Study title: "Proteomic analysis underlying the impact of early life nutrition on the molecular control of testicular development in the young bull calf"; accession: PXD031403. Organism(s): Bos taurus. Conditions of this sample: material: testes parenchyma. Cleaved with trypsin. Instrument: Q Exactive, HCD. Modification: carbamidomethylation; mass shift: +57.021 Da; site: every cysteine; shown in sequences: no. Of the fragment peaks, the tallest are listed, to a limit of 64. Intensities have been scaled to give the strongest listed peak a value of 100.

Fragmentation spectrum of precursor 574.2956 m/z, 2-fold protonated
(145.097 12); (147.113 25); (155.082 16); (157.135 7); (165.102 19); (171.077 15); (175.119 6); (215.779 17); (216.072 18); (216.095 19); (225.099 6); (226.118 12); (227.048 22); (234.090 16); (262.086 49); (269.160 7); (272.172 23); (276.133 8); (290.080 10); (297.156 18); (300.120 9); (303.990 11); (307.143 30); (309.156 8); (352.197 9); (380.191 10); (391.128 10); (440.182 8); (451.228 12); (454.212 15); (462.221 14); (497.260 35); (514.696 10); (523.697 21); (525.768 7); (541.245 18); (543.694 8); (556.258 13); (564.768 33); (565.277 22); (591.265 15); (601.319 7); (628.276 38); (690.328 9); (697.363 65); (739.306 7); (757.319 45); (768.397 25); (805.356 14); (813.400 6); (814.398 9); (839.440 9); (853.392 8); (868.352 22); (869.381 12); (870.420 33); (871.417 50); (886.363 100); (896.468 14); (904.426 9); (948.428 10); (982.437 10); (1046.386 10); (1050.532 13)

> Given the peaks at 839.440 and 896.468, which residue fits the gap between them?
Between the peaks lies a gap of 57.028, matching glycine (G), for which the residue mass is 57.021.

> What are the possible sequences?
1. PGPGAAPQAEPR	0.99

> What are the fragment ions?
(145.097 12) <?>; (147.113 25) <?>; (155.082 16) <b2>; (157.135 7) <?>; (165.102 19) <?>; (171.077 15) <?>; (175.119 6) <y1>; (215.779 17) <?>; (216.072 18) <?>; (216.095 19) <?>; (225.099 6) <?>; (226.118 12) <int PGA>; (227.048 22) <?>; (234.090 16) <?>; (262.086 49) <?>; (269.160 7) <?>; (272.172 23) <y2>; (276.133 8) <?>; (290.080 10) <?>; (297.156 18) <int APQ>; (300.120 9) <?>; (303.990 11) <?>; (307.143 30) <?>; (309.156 8) <b4>; (352.197 9) <a5>; (380.191 10) <b5>; (391.128 10) <?>; (440.182 8) <?>; (451.228 12) <b6>; (454.212 15) <?>; (462.221 14) <?>; (497.260 35) <y10^2>; (514.696 10) <?>; (523.697 21) <?>; (525.768 7) <y11^2>; (541.245 18) <?>; (543.694 8) <?>; (556.258 13) <?>; (564.768 33) <?>; (565.277 22) <?>; (591.265 15) <?>; (601.319 7) <?>; (628.276 38) <?>; (690.328 9) <?>; (697.363 65) <y6>; (739.306 7) <?>; (757.319 45) <?>; (768.397 25) <y7>; (805.356 14) <?>; (813.400 6) <?>; (814.398 9) <?>; (839.440 9) <y8>; (853.392 8) <?>; (868.352 22) <?>; (869.381 12) <?>; (870.420 33) <?>; (871.417 50) <?>; (886.363 100) <?>; (896.468 14) <y9>; (904.426 9) <?>; (948.428 10) <?>; (982.437 10) <?>; (1046.386 10) <?>; (1050.532 13) <y11>

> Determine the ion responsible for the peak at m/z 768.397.
The identity of the m/z 768.397 peak is y7: the last 7 residues (APQAEPR), charge 1+.

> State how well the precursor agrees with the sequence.
Calculated m/z 574.2964 implies an error of -1.3 ppm.

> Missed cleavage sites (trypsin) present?
No, none.

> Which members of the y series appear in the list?
y1, y2, y6, y7, y8, y9, y10 and y11.